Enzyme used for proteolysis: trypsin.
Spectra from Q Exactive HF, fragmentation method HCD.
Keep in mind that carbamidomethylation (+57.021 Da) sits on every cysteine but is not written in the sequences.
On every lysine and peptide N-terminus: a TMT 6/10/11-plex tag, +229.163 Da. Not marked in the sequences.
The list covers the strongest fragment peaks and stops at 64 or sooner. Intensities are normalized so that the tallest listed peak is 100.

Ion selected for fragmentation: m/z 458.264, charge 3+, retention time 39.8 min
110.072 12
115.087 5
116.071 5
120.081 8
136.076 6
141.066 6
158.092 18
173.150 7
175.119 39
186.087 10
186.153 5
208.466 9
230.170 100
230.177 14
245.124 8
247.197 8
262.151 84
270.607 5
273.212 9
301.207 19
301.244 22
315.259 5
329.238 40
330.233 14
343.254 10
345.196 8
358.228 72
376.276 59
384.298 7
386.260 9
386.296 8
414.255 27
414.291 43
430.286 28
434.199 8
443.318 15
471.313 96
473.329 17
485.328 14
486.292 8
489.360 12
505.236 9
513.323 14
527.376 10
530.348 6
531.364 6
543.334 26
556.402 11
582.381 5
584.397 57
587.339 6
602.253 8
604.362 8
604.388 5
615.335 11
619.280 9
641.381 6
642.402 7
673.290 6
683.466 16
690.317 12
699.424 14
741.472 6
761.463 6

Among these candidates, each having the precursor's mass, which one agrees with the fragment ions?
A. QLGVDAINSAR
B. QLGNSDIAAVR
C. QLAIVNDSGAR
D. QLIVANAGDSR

D

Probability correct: 99%
Explained peaks: y1 = 175.119; y2 = 262.151; y4 = 434.199; y5 = 505.236; y6 = 619.280; y7 = 690.317; b1 = 358.228; b2 = 471.313; b3 = 584.397; b4 = 683.466; y1-NH3 = 158.092; y2-NH3 = 245.124; y6-NH3 = 602.253; y7-NH3 = 673.290; a1 = 330.233; a2 = 443.318; a3 = 556.402; internal AN = 186.087; intact tag = 230.170